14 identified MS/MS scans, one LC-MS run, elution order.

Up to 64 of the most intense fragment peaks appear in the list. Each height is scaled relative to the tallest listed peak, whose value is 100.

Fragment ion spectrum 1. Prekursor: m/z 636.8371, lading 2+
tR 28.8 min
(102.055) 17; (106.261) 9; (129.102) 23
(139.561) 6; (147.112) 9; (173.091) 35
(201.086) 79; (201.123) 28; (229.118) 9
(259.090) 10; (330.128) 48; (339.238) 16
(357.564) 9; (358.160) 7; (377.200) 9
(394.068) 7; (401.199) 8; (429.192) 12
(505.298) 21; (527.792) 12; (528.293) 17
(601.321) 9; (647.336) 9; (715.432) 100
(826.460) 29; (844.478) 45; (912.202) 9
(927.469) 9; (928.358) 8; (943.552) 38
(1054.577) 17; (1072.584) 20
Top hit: AEEVEPLKTEK [99%]
Mods: none; Matched intensity: 91%; Observed mass: 1271.660 Da
Fragment matches:
| m/z | ion |
|---|---|
| 715.432 | y6+ |
| 201.086 | b2+ |
| 330.128 | b3+ |
| 844.478 | y7+ |
| 943.552 | y8+ |
| 173.091 | a2+ |
| 826.460 | y7-H2O+ |
| 201.123 | EV-CO internal |
| 129.102 | y1-H2O+ |
| 505.298 | y4+ |
| 1072.584 | y9+ |
| 102.055 | Imm-E |
| 1054.577 | y9-H2O+ |
| 528.293 | y9-NH3++ |
| 339.238 | PLK internal |
| 429.192 | b4+ |
| 527.792 | y9-H2O++ |
| 259.090 | EE internal |
| 229.118 | EV internal |
| 377.200 | y3+ |
| 147.112 | y1+ |
| 601.321 | y10++ |
| 401.199 | a4+ |
| 358.160 | EEV internal |

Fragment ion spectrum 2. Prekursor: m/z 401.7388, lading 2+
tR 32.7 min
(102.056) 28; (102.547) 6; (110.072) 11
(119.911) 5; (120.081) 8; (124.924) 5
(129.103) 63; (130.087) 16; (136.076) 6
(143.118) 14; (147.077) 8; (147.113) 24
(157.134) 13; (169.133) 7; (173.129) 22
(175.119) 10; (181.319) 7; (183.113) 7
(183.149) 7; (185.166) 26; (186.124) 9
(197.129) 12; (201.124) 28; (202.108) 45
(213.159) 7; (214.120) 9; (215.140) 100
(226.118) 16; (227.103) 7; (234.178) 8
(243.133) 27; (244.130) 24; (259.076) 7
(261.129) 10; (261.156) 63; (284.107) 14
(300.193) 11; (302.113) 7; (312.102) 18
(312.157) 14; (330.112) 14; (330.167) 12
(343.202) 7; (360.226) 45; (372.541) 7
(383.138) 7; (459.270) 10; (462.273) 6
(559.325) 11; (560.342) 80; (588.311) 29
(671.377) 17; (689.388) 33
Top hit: LESIVNK [99%]
Mods: none; Matched intensity: 67%; Observed mass: 801.463 Da
Fragment matches:
| m/z | ion |
|---|---|
| 215.140 | a2+ |
| 560.342 | y5+ |
| 129.103 | y1-H2O+ |
| 261.156 | y2+ |
| 360.226 | y3+ |
| 689.388 | y6+ |
| 201.124 | SI internal |
| 102.056 | Imm-E |
| 243.133 | b2+ |
| 185.166 | IV-CO internal |
| 147.113 | y1+ |
| 244.130 | y2-NH3+ |
| 173.129 | SI-CO internal |
| 671.377 | y6-H2O+ |
| 130.087 | y1-NH3+ |
| 312.157 | b3-H2O+ |
| 330.167 | b3+ |
| 300.193 | SIV internal |
| 214.120 | VN internal |
| 186.124 | VN-CO internal |
| 213.159 | IV internal |
| 343.202 | y3-NH3+ |
| 183.113 | SI-H2O internal |

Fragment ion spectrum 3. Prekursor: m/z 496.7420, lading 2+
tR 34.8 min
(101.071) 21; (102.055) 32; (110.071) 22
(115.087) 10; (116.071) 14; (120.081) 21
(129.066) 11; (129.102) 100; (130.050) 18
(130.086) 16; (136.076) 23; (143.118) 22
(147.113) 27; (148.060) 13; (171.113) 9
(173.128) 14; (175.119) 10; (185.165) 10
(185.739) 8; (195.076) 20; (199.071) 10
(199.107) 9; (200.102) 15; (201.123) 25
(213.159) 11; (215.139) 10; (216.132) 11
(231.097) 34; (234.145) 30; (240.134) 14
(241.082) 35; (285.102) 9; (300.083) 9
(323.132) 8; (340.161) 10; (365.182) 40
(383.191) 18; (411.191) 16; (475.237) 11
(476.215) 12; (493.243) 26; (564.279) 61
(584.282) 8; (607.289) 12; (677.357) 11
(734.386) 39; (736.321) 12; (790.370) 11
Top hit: EEGLAQMSK [99%]
Mods: none; Matched intensity: 61%; Observed mass: 991.469 Da
Fragment matches:
| m/z | ion |
|---|---|
| 129.102 | y1-H2O+ |
| 564.279 | y5+ |
| 365.182 | y3+ |
| 734.386 | y7+ |
| 241.082 | b2-H2O+ |
| 231.097 | a2+ |
| 102.055 | a1+ |
| 234.145 | y2+ |
| 147.113 | y1+ |
| 493.243 | y4+ |
| 143.118 | GL-CO internal |
| 101.071 | Imm-Q |
| 411.191 | b4-H2O+ |
| 130.086 | y1-NH3+ |
| 200.102 | AQ internal |
| 476.215 | y4-NH3+ |
| 677.357 | y6+ |
| 216.132 | y2-H2O+ |
| 475.237 | y4-H2O+ |
| 171.113 | GL internal |

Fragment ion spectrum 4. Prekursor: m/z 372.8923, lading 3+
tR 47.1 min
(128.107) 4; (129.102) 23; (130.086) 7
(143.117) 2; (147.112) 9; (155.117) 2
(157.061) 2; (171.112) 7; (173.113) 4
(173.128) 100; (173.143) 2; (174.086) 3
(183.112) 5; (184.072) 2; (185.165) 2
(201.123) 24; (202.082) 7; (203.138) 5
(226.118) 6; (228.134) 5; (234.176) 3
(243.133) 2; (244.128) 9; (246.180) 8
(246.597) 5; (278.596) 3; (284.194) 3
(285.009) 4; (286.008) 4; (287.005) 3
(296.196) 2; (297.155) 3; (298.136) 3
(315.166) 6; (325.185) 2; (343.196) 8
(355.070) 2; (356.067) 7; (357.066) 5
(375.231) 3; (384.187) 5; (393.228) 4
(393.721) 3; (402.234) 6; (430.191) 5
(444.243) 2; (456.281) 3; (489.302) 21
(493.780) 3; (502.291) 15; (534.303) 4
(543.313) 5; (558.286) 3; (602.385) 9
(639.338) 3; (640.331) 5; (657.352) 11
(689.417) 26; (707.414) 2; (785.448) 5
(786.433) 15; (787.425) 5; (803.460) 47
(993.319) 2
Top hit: ISLNSIDKVK [99%]
Mods: none; Matched intensity: 75%; Observed mass: 1115.655 Da
Fragment matches:
| m/z | ion |
|---|---|
| 173.128 | a2+ |
| 803.460 | y7+ |
| 689.417 | y6+ |
| 201.123 | b2+ |
| 129.102 | y1-H2O+ |
| 489.302 | y4+ |
| 502.291 | y9++ |
| 786.433 | y7-NH3+ |
| 147.112 | y1+ |
| 602.385 | y5+ |
| 244.128 | DK internal |
| 246.180 | y2+ |
| 343.196 | DKV internal |
| 130.086 | y1-NH3+ |
| 202.082 | NS internal |
| 315.166 | SLN internal |
| 402.234 | y7++ |
| 183.112 | b2-H2O+ |
| 228.134 | LN internal |
| 430.191 | NSID internal |
| 785.448 | y7-H2O+ |
| 393.228 | y7-H2O++ |
| 493.780 | y9-NH3++ |
| 174.086 | NS-CO internal |
| 393.721 | y7-NH3++ |
| 456.281 | IDKV internal |
| 297.155 | SLN-H2O internal |
| 444.243 | SIDK internal |
| 184.072 | NS-H2O internal |
| 296.196 | b3-H2O+ |

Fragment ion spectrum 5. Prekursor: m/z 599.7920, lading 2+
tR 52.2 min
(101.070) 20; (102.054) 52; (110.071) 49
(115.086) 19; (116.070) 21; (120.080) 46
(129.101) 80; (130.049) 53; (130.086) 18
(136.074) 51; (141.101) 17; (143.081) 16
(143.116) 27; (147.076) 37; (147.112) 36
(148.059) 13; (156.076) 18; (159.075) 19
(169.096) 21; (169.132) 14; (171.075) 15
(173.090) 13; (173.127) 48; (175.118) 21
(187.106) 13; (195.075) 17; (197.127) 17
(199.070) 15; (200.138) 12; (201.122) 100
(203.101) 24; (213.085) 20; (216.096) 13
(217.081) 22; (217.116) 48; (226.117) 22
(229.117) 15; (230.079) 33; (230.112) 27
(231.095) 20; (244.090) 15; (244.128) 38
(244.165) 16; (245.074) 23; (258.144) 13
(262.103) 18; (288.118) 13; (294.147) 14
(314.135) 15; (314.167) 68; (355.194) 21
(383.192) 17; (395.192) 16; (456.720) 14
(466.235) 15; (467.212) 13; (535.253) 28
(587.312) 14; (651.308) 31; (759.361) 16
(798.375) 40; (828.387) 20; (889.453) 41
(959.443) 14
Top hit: ETGIFGQATM[Oxidation]K [99%]
Mods: oxidation on M10; Matched intensity: 28%; Observed mass: 1197.569 Da
Fragment matches:
| m/z | ion |
|---|---|
| 129.101 | y1-H2O+ |
| 102.054 | a1+ |
| 120.080 | Imm-F |
| 798.375 | y7+ |
| 147.112 | y1+ |
| 651.308 | y6+ |
| 203.101 | a2+ |
| 213.085 | b2-H2O+ |
| 231.095 | b2+ |
| 101.070 | Imm-Q |
| 130.086 | y1-NH3+ |
| 383.192 | b4-H2O+ |
| 395.192 | y3+ |
| 466.235 | y4+ |
| 587.312 | y6-CH4SO+ |
| 294.147 | y2+ |
| 288.118 | b3+ |

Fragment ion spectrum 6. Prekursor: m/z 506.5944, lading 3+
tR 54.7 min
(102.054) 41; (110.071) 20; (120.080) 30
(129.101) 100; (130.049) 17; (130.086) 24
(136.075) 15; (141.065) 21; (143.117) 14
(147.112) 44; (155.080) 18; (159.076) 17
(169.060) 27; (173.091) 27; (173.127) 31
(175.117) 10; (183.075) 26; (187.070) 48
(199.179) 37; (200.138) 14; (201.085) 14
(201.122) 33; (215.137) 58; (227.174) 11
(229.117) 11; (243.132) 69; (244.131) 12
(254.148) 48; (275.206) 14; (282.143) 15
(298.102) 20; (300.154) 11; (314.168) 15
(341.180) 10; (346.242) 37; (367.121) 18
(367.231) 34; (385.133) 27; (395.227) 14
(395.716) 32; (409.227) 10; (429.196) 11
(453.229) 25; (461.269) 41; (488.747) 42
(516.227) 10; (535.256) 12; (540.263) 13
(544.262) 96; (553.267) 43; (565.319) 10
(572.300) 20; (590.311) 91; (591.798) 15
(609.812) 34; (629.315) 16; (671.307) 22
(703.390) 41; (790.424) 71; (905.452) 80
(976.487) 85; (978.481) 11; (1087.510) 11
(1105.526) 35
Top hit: EGIIEADSLEDAKK [99%]
Mods: none; Matched intensity: 77%; Observed mass: 1516.761 Da
Fragment matches:
| m/z | ion |
|---|---|
| 129.101 | y1-H2O+ |
| 544.262 | y10-H2O++ |
| 590.311 | y5+ |
| 976.487 | y9+ |
| 905.452 | y8+ |
| 790.424 | y7+ |
| 243.132 | IE internal |
| 215.137 | IE-CO internal |
| 187.070 | b2+ |
| 147.112 | y1+ |
| 553.267 | y10++ |
| 488.747 | y9++ |
| 102.054 | a1+ |
| 703.390 | y6+ |
| 461.269 | y4+ |
| 199.179 | II-CO internal |
| 346.242 | y3+ |
| 1105.526 | y10+ |
| 609.812 | y11++ |
| 201.122 | SL internal |
| 395.716 | y7++ |
| 173.127 | SL-CO internal |
| 169.060 | b2-H2O+ |
| 173.091 | EA-CO internal |
| 183.075 | EA-H2O internal |
| 453.229 | y8++ |
| 130.086 | y1-NH3+ |
| 572.300 | y5-H2O+ |
| 159.076 | a2+ |
| 314.168 | IEA internal |
| 282.143 | b3-H2O+ |
| 200.138 | AK internal |
| 395.227 | b4-H2O+ |
| 275.206 | y2+ |
| 201.085 | EA internal |
| 1087.510 | y10-H2O+ |
| 300.154 | b3+ |
| 429.196 | IEAD internal |
| 227.174 | II internal |

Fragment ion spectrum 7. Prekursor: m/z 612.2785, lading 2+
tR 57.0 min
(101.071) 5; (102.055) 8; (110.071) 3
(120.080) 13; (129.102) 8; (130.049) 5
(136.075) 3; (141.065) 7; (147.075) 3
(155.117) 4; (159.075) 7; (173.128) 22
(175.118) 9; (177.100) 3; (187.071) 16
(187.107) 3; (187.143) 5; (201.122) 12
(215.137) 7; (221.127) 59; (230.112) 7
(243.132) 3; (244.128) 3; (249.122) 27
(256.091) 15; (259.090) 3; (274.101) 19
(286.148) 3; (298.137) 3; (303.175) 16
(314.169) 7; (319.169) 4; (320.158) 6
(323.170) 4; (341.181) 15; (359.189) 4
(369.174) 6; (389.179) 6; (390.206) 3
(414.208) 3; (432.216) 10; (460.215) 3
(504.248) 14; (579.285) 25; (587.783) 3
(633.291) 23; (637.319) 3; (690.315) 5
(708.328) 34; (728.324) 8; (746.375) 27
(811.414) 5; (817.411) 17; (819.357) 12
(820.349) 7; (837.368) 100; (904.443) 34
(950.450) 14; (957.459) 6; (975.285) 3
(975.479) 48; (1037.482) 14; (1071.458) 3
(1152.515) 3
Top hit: ADSIEEFEQR [99%]
Mods: none; Matched intensity: 50%; Observed mass: 1222.542 Da
Fragment matches:
| m/z | ion |
|---|---|
| 837.368 | y6+ |
| 708.328 | y5+ |
| 579.285 | y4+ |
| 173.128 | SI-CO internal |
| 274.101 | b3+ |
| 187.071 | b2+ |
| 303.175 | y2+ |
| 256.091 | b3-H2O+ |
| 1037.482 | y8+ |
| 950.450 | y7+ |
| 120.080 | Imm-F |
| 819.357 | y6-H2O+ |
| 201.122 | SI internal |
| 432.216 | y3+ |
| 175.118 | y1+ |
| 102.055 | Imm-E |
| 159.075 | a2+ |
| 215.137 | IE-CO internal |
| 820.349 | y6-NH3+ |
| 369.174 | b4-H2O+ |
| 690.315 | y5-H2O+ |
| 101.071 | Imm-Q |
| 259.090 | EE internal |
| 243.132 | IE internal |
| 286.148 | y2-NH3+ |
| 414.208 | y3-H2O+ |
| 1152.515 | y9+ |

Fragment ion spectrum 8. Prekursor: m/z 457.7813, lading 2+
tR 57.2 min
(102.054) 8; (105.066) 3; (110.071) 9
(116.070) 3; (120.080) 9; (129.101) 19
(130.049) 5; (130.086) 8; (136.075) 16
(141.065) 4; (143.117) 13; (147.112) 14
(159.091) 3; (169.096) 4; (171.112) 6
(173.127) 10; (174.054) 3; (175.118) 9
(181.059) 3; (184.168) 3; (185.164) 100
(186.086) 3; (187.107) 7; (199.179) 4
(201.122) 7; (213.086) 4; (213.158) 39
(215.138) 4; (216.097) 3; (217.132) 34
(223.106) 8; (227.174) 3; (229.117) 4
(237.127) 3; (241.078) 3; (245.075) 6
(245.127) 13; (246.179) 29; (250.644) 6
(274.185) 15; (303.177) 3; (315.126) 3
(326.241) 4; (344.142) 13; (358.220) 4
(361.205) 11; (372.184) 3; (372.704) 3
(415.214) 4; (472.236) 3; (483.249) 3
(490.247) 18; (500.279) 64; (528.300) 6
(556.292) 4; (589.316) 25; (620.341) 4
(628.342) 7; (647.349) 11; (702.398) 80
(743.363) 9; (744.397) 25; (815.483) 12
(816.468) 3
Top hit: VILVEDVK [99%]
Mods: none; Matched intensity: 53%; Observed mass: 913.548 Da
Fragment matches:
| m/z | ion |
|---|---|
| 185.164 | a2+ |
| 702.398 | y6+ |
| 213.158 | b2+ |
| 246.179 | y2+ |
| 589.316 | y5+ |
| 129.101 | y1-H2O+ |
| 490.247 | y4+ |
| 147.112 | y1+ |
| 344.142 | VED internal |
| 815.483 | y7+ |
| 361.205 | y3+ |
| 130.086 | y1-NH3+ |
| 102.054 | Imm-E |
| 201.122 | VE-CO internal |
| 245.075 | ED internal |
| 326.241 | b3+ |
| 199.179 | IL-CO internal |
| 229.117 | VE internal |
| 227.174 | IL internal |
| 472.236 | y4-H2O+ |

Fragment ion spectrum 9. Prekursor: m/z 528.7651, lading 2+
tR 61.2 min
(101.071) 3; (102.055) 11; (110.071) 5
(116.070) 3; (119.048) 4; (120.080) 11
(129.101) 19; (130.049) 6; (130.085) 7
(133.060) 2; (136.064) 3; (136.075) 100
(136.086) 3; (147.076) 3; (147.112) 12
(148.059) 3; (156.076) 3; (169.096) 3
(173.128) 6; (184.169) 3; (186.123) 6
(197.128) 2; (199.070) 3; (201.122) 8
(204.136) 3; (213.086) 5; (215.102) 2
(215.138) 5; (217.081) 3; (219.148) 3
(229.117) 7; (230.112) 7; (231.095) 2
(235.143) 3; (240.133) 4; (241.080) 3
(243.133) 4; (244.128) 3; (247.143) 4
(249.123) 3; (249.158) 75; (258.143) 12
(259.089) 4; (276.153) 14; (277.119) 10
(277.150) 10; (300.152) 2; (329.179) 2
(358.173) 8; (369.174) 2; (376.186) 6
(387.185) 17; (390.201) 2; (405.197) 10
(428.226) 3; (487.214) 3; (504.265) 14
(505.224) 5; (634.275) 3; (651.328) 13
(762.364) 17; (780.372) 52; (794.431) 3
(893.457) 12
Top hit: YIEFVEEK [99%]
Mods: none; Matched intensity: 79%; Observed mass: 1055.516 Da
Fragment matches:
| m/z | ion |
|---|---|
| 136.075 | Imm-Y |
| 249.158 | a2+ |
| 780.372 | y6+ |
| 129.101 | y1-H2O+ |
| 387.185 | y3-H2O+ |
| 762.364 | y6-H2O+ |
| 276.153 | y2+ |
| 504.265 | y4+ |
| 651.328 | y5+ |
| 258.143 | y2-H2O+ |
| 147.112 | y1+ |
| 893.457 | y7+ |
| 120.080 | Imm-F |
| 102.055 | Imm-E |
| 405.197 | y3+ |
| 277.150 | b2+ |
| 358.173 | EFV-H2O internal |
| 201.122 | VE-CO internal |
| 130.085 | y1-NH3+ |
| 229.117 | VE internal |
| 376.186 | EFV internal |
| 215.138 | IE-CO internal |
| 505.224 | EFVE internal |
| 243.133 | IE internal |
| 247.143 | FV internal |
| 259.089 | EE internal |
| 241.080 | EE-H2O internal |
| 219.148 | FV-CO internal |
| 390.201 | IEF internal |
| 231.095 | EE-CO internal |

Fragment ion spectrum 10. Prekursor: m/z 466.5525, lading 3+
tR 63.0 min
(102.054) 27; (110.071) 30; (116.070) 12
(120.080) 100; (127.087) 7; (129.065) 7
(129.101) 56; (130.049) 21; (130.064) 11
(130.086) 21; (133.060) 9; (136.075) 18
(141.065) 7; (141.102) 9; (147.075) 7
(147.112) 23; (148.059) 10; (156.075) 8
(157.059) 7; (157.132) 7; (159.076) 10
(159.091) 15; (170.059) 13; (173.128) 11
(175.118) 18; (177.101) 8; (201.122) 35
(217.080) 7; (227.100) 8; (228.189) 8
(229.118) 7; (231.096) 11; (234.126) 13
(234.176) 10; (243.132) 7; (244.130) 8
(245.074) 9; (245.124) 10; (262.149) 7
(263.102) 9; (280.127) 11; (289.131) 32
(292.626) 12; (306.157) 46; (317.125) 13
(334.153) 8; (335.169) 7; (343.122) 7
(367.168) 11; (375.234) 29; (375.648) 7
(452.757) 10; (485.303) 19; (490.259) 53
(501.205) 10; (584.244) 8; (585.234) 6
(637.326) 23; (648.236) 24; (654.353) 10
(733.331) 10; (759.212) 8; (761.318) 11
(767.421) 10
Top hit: AYHEM[Oxidation]LFDLSR [90%]
Mods: oxidation on M5; Matched intensity: 37%; Observed mass: 1396.636 Da
Fragment matches:
| m/z | ion |
|---|---|
| 120.080 | Imm-F |
| 490.259 | y4+ |
| 110.071 | Imm-H |
| 375.234 | y3+ |
| 102.054 | Imm-E |
| 648.236 | b5+ |
| 637.326 | y5+ |
| 136.075 | Imm-Y |
| 175.118 | y1+ |
| 761.318 | b6+ |
| 501.205 | b4+ |
| 245.124 | y2-NH3+ |
| 733.331 | a6+ |
| 584.244 | b5-CH4SO+ |
| 262.149 | y2+ |

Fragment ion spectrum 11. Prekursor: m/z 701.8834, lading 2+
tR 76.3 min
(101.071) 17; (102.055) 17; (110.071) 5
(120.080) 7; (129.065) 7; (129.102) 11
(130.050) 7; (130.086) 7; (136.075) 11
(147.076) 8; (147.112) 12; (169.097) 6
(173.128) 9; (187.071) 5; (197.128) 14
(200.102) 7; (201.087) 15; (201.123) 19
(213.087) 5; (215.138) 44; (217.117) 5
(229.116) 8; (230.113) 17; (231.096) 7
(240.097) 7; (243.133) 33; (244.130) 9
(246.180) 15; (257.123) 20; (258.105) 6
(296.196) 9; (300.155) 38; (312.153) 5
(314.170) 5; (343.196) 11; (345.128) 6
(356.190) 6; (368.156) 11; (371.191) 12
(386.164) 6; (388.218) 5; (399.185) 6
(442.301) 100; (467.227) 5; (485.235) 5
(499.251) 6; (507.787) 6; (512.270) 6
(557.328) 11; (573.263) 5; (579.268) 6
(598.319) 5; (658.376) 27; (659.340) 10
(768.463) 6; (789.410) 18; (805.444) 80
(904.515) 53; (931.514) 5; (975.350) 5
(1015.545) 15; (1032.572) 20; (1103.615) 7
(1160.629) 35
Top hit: LEGAQVFTDPVVK [99%]
Mods: none; Matched intensity: 73%; Observed mass: 1401.752 Da
Fragment matches:
| m/z | ion |
|---|---|
| 442.301 | y4+ |
| 805.444 | y7+ |
| 904.515 | y8+ |
| 215.138 | a2+ |
| 300.155 | b3+ |
| 1160.629 | y11+ |
| 243.133 | b2+ |
| 658.376 | y6+ |
| 1032.572 | y9+ |
| 257.123 | GAQ internal |
| 102.055 | Imm-E |
| 101.071 | Imm-Q |
| 1015.545 | y9-NH3+ |
| 246.180 | y2+ |
| 197.128 | PV internal |
| 371.191 | b4+ |
| 147.112 | y1+ |
| 129.102 | y1-H2O+ |
| 557.328 | y5+ |
| 343.196 | a4+ |
| 296.196 | PVV internal |
| 1103.615 | y10+ |
| 129.065 | GA internal |
| 200.102 | AQ internal |
| 120.080 | Imm-F |
| 130.086 | y1-NH3+ |
| 499.251 | b5+ |
| 356.190 | GAQV internal |
| 386.164 | EGAQ internal |
| 507.787 | y9-H2O++ |
| 312.153 | DPV internal |
| 598.319 | b6+ |
| 187.071 | EG internal |
| 213.087 | DP internal |

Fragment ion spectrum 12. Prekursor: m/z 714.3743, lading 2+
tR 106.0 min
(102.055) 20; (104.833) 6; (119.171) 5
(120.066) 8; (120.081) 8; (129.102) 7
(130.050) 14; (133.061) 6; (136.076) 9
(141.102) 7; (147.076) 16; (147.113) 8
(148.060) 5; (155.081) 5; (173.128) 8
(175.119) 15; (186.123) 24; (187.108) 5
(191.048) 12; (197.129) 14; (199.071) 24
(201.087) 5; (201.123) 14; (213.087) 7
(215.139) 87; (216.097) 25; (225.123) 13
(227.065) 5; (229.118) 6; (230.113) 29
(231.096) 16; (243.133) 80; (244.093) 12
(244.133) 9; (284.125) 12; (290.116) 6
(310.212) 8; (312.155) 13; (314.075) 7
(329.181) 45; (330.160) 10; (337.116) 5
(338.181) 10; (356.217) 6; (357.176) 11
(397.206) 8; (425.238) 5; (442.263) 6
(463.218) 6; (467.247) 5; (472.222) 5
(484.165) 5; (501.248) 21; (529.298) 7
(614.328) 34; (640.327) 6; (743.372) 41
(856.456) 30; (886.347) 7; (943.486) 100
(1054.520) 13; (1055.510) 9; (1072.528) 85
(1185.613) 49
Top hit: ELLESLELYYR [99%]
Mods: none; Matched intensity: 59%; Observed mass: 1426.734 Da
Fragment matches:
| m/z | ion |
|---|---|
| 943.486 | y7+ |
| 215.139 | a2+ |
| 1072.528 | y8+ |
| 243.133 | b2+ |
| 1185.613 | y9+ |
| 743.372 | y5+ |
| 614.328 | y4+ |
| 856.456 | y6+ |
| 501.248 | y3+ |
| 102.055 | a1+ |
| 175.119 | y1+ |
| 201.123 | SL internal |
| 225.123 | b2-H2O+ |
| 1054.520 | y8-H2O+ |
| 338.181 | y2+ |
| 136.076 | Imm-Y |
| 1055.510 | y8-NH3+ |
| 173.128 | SL-CO internal |
| 356.217 | b3+ |
| 467.247 | b4-H2O+ |

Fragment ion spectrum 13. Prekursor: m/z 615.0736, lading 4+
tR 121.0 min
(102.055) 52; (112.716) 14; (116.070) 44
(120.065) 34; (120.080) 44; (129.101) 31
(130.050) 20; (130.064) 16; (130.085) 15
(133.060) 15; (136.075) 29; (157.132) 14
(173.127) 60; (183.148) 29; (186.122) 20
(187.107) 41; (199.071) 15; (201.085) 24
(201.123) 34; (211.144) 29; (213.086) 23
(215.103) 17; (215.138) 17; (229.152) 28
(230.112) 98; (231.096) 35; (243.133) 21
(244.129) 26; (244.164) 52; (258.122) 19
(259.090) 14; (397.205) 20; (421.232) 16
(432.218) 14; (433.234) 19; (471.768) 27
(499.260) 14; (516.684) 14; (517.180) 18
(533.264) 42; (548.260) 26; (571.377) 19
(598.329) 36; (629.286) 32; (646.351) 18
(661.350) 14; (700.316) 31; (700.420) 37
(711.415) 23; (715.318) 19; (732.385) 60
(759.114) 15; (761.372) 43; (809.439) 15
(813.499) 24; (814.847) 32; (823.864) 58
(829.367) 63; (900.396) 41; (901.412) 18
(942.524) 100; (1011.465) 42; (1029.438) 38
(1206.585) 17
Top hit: WAVQLIQSNFDNVPLALDTANK [90%]
Mods: none; Matched intensity: 23%; Observed mass: 2456.265 Da
Fragment matches:
| m/z | ion |
|---|---|
| 942.524 | y9+ |
| 732.385 | y7+ |
| 120.080 | Imm-F |
| 598.329 | b5+ |
| 129.101 | y1-H2O+ |
| 471.768 | y9++ |
| 548.260 | y5+ |
| 244.129 | y2-NH3+ |
| 711.415 | b6+ |
| 433.234 | y4+ |
| 258.122 | b2+ |
| 130.085 | y1-NH3+ |
| 661.350 | y6+ |

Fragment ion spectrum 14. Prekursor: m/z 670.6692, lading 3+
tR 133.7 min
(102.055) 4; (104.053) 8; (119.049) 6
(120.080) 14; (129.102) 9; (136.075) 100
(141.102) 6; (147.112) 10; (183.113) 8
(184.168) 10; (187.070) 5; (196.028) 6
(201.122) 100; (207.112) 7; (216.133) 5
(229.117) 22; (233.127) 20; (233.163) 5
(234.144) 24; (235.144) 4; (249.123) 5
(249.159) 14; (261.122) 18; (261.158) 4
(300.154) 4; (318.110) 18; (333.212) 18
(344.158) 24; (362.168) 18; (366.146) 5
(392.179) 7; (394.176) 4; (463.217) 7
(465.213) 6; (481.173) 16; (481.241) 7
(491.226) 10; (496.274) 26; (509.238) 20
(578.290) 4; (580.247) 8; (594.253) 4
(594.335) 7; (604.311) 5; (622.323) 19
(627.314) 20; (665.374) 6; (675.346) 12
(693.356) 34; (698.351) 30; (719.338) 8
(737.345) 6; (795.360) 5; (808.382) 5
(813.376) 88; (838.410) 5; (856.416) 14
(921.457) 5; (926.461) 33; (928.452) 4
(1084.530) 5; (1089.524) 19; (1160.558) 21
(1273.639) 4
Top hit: DLPYTFIAYIDAMYVSK [99%]
Mods: none; Matched intensity: 83%; Observed mass: 2008.986 Da
Fragment matches:
| m/z | ion |
|---|---|
| 201.122 | a2+ |
| 136.075 | Imm-Y |
| 813.376 | y7+ |
| 693.356 | PYTFIA internal |
| 926.461 | y8+ |
| 698.351 | y6+ |
| 496.274 | y4+ |
| 234.144 | y2+ |
| 344.158 | PYT-H2O internal |
| 229.117 | b2+ |
| 1160.558 | y10+ |
| 509.238 | PYTF internal |
| 627.314 | y5+ |
| 233.127 | PY-CO internal |
| 1089.524 | y9+ |
| 622.323 | PYTFI internal |
| 362.168 | PYT internal |
| 318.110 | DAM internal |
| 333.212 | y3+ |
| 261.122 | PY internal |
| 481.173 | DAMY internal |
| 120.080 | Imm-F |
| 147.112 | y1+ |
| 129.102 | y1-H2O+ |
| 719.338 | b6-H2O+ |
| 104.053 | Imm-M |
| 463.217 | AYID internal |
| 392.179 | YID internal |
| 737.345 | b6+ |
| 465.213 | AMYV internal |
| 366.146 | AMY internal |
| 187.070 | DA internal |
| 216.133 | y2-H2O+ |
| 1084.530 | b9+ |
| 249.123 | TF internal |
| 795.360 | y7-H2O+ |
| 233.163 | FI-CO internal |
| 1273.639 | y11+ |
| 300.154 | IDA internal |
| 261.158 | FI internal |
| 394.176 | MYV internal |

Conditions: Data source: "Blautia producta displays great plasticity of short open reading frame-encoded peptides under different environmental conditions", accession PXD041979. Organism of origin: Blautia producta ATCC 27340 = DSM 2950. Cells were lysed by freeze-thaw in guanidine buffer. Large proteins were depleted by ACN precipitation with NaCl/TFA (acidic) or TEAB (basic). Samples were trypsin-digested for bottom-up C18 nanoLC-MS/MS (Q Exactive Plus, DDA HCD) or run intact by top-down C4 LC-FAIMS-MS/MS (Orbitrap Fusion Lumos). Conditions of this sample: strain: DSM 2950; genome: CP039126; material: cells; time: exponential phase; medium: YCFA; extract: low-molecular-weight fraction, basic depletion (ACN/TEAB). Protein digestion was performed with trypsin. Frag. method: HCD.